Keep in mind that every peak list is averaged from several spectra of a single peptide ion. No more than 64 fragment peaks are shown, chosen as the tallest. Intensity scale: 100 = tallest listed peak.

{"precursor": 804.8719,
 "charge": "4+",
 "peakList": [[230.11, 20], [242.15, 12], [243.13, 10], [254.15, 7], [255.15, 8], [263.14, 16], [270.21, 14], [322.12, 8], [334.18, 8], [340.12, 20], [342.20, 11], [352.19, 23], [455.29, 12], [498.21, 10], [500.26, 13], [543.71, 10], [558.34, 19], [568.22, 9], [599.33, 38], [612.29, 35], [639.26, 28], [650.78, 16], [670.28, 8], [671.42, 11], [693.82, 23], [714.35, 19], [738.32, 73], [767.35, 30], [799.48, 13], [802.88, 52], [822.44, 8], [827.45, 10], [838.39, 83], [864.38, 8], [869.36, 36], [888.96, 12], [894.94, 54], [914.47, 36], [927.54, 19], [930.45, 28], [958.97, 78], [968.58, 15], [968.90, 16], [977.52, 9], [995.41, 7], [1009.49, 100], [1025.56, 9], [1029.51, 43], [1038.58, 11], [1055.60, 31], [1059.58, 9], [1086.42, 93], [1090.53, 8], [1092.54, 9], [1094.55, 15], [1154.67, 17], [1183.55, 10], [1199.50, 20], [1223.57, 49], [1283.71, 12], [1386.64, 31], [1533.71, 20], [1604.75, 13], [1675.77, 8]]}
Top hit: DSHPMAVMC(cam)GITGALAAFYH(cam)DSLDVNNPR 0.98
Molecular formula: C137H210N40O44S3; Bond coverage: 21 of 28; From protein: Citrate synthase (gltA, P0ABH7); Position in protein: 128-156; Taxon: Escherichia coli
Ions assigned: 230.11 (internal TGA), 242.15 (internal GAL), 255.15 (y2-NH3), 322.12 (b3-H2O), 340.12 (b3), 500.26 (y4), 543.71 (b10^2+), 568.22 (b5), 599.33 (y5), 612.29 (y10^2+), 639.26 (b6), 650.78 (b12^2+), 670.28 (b13-H2O^2+), 693.82 (y11^2+), 714.35 (y6), 738.32 (b7), 767.35 (y12^2+), 802.88 (y13^2+), 838.39 (y14^2+), 869.36 (b8), 894.94 (y15^2+), 914.47 (y8), 930.45 (y16^2+), 958.97 (y17^2+), 1009.49 (y18^2+), 1029.51 (y9), 1086.42 (b10), 1094.55 (y20^2+), 1199.50 (b11), 1223.57 (y10), 1386.64 (y11), 1533.71 (y12), 1604.75 (y13), 1675.77 (y14)

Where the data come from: Species: Escherichia coli. Peptides were fragmented with HCD.